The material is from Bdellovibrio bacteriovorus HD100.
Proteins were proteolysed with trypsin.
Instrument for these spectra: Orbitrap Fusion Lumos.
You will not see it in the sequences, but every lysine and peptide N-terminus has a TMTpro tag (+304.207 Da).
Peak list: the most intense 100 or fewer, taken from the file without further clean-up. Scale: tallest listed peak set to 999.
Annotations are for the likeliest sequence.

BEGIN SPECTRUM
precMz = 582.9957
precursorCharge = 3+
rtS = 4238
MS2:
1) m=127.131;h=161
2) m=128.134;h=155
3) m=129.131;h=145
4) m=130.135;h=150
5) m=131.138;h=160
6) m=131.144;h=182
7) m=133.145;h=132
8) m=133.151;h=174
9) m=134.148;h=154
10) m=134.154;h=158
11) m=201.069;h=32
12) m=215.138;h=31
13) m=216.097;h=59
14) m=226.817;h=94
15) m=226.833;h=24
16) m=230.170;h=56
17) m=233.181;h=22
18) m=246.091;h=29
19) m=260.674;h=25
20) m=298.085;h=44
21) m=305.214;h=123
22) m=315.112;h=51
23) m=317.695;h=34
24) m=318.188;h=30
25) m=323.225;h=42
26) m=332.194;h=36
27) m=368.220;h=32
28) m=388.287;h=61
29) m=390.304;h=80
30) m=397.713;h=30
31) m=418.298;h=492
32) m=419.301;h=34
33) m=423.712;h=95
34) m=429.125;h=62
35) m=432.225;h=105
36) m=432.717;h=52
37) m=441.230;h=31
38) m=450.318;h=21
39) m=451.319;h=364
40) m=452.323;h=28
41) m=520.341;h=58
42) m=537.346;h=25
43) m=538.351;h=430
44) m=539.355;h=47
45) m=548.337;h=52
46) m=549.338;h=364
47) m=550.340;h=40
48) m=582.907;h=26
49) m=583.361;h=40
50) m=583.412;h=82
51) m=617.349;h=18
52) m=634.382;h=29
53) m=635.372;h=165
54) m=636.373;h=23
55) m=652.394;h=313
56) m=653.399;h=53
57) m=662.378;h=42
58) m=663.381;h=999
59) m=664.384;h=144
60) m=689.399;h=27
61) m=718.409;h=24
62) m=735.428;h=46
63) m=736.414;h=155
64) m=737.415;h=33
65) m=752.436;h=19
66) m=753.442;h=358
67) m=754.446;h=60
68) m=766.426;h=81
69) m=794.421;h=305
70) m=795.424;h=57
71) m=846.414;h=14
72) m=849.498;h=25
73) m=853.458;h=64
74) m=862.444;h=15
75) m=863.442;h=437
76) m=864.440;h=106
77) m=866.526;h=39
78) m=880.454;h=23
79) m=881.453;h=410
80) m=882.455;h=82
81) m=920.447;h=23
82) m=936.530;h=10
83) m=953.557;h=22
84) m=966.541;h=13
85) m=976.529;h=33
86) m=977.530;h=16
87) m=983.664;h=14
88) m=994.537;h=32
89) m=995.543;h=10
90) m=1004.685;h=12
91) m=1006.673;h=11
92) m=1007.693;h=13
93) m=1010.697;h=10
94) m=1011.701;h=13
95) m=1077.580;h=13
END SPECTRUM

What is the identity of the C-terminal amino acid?
Lysine, written K.

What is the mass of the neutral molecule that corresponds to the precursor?
A neutral mass of 1745.965 Da follows from (m/z − 1.00728) × 3.

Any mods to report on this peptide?
The answer is no.

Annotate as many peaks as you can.
y(1)+ = 451.319 | y(2)+ = 538.351 | y(3)+ = 652.394 | y(4)+ = 753.442 | y(5)+ = 866.526 | y(6)+ = 953.557 | b(1)+ = 418.298 | b(2)+ = 549.338 | b(3)+ = 663.381 | b(4)+ = 794.421 | b(5)+ = 881.453 | b(6)+ = 994.537 | y(2)-H2O+ = 520.341 | y(2)-H2O++ = 260.674 | y(3)-H2O+ = 634.382 | y(3)-NH3+ = 635.372 | y(3)-H2O++ = 317.695 | y(3)-NH3++ = 318.188 | y(4)-H2O+ = 735.428 | y(4)-NH3+ = 736.414 | y(4)-H2O++ = 368.220 | y(5)-NH3+ = 849.498 | y(6)-NH3+ = 936.530 | b(5)-H2O+ = 863.442 | b(6)-H2O+ = 976.529 | b(7)-H2O+ = 1077.580 | a(1)+ = 390.304 | a(4)+ = 766.426 | a(5)+ = 853.458 | a(6)+ = 966.541 | IT internal = 215.138 | TN internal = 216.097 | MN internal = 246.091 | whole tag = 305.214 | tag reporter = 127.131 | tag reporter = 128.134 | tag reporter = 129.131 | tag reporter = 130.135 | tag reporter = 131.138 | tag reporter = 131.144 | tag reporter = 133.145 | tag reporter = 133.151 | tag reporter = 134.148 | tag reporter = 134.154 | b(1)+ isotope = 419.301 | y(1)+ isotope = 452.323 | y(2)+ isotope = 539.355 | b(2)+ isotope = 550.340 | y(3)-NH3+ isotope = 636.373 | y(3)+ isotope = 653.399 | b(3)+ isotope = 664.384 | y(4)-NH3+ isotope = 737.415 | y(4)+ isotope = 754.446 | b(4)+ isotope = 795.424 | b(5)-H2O+ isotope = 864.440 | b(5)+ isotope = 882.455 | b(6)-H2O+ isotope = 977.530 | b(6)+ isotope = 995.543

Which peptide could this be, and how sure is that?
LMNMSITNSK 99%

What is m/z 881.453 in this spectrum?
mz=881.453; ion=b(5)+; description=the first 5 residues (LMNMS), charge 1+